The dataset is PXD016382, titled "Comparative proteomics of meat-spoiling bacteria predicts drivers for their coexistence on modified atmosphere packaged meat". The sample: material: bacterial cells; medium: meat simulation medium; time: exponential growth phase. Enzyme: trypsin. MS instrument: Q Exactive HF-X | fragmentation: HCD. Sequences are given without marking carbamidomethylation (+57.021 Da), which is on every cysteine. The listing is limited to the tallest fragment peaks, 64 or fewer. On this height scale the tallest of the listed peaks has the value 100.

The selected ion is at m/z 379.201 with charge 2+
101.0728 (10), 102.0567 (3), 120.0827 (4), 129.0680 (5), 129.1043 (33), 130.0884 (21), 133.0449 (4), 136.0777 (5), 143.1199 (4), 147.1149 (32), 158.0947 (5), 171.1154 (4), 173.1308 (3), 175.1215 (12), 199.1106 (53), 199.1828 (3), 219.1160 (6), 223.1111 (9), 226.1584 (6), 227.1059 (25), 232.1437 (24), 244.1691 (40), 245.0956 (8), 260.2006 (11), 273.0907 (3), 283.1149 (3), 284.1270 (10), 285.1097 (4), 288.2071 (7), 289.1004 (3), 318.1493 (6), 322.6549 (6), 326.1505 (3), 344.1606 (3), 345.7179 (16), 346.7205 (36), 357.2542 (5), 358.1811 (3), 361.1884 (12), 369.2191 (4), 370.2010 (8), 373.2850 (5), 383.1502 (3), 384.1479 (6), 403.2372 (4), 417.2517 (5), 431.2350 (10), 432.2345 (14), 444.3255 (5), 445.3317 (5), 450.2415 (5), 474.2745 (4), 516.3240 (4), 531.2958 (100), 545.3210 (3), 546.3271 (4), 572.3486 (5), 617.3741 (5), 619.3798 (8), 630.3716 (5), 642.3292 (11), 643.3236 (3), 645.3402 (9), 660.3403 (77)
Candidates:
1. PEGIEGR, 99%
Mods: none; Chemical formula: C31H52N10O12; Theoretical neutral mass: 756.3766 Da; Neutral mass: 756.387 Da; Residues the ladder does not order: none
Ion assignments: 102.0567 = E immonium, 143.1199 = int GI-CO, 158.0947 = y1-NH3, 171.1154 = int GI, 175.1215 = y1, 199.1106 = a2, 227.1059 = b2, 232.1437 = y2, 284.1270 = b3, 344.1606 = y3-NH3, 361.1884 = y3, 474.2745 = y4, 531.2958 = y5, 642.3292 = y6-H2O, 660.3403 = y6